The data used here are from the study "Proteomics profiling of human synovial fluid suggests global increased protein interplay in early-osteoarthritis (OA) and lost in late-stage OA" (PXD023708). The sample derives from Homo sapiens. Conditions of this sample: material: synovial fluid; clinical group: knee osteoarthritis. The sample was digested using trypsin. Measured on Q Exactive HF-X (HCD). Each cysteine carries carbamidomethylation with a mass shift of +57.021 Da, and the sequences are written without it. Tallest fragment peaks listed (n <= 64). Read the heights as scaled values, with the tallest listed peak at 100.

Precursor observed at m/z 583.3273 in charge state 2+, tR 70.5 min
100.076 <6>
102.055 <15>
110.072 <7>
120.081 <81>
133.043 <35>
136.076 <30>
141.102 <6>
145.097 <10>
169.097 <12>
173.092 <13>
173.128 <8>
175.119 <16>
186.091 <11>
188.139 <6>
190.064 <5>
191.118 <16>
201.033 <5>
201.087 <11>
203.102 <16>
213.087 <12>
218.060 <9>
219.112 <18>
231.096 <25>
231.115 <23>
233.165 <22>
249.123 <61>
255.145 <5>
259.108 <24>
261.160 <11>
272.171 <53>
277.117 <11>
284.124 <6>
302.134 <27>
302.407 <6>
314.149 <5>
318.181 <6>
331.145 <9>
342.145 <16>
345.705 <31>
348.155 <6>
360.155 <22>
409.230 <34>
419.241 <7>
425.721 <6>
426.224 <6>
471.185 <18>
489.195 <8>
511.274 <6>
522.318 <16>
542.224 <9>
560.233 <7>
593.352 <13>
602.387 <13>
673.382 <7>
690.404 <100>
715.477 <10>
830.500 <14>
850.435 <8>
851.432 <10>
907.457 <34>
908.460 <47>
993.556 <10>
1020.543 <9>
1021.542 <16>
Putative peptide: ATYDLGATLLK, probability 0.70 or none of these, probability 0.30
Observed mass: 1164.640 Da
Ions assigned: 602.387 (y6) | 715.477 (y7) | 830.500 (y8) | 993.556 (y9) | 173.092 (b2) | 145.097 (a2) | 136.076 (imm Y)